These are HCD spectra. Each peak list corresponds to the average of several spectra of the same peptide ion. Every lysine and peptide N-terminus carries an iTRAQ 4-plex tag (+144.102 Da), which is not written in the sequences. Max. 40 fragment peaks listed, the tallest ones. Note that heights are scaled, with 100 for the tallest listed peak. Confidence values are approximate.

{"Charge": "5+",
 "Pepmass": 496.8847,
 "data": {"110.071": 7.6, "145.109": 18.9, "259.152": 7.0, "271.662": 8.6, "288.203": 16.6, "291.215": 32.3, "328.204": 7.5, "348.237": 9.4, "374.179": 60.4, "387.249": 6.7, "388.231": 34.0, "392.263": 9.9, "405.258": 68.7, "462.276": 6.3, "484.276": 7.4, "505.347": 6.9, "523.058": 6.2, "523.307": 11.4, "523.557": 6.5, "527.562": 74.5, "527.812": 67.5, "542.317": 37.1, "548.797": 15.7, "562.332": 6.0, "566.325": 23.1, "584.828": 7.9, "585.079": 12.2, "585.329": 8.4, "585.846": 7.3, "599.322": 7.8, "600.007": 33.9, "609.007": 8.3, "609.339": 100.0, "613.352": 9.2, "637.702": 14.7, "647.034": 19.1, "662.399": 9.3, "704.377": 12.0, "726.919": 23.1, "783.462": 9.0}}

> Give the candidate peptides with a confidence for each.
NDIRPLNETLKNEIHNK, very high, 99%

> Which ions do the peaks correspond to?
H immonium 110.07
whole tag 145.11
b1 259.15
y3²⁺ 271.66
y1 291.22
y4²⁺ 328.20
b2 374.18
y2-H2O 387.25
y2-NH3 388.23
y2 405.26
y9³⁺ 462.28
b7²⁺ 484.28
y3 542.32
b8²⁺ 548.80
b12³⁺ 566.33
y7²⁺ 585.85
b9²⁺ 599.32
b13³⁺ 609.34
y13³⁺ 613.35
b14³⁺ 647.03

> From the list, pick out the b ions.
b1, b2, b7, b8, b9, b12, b13 and b14.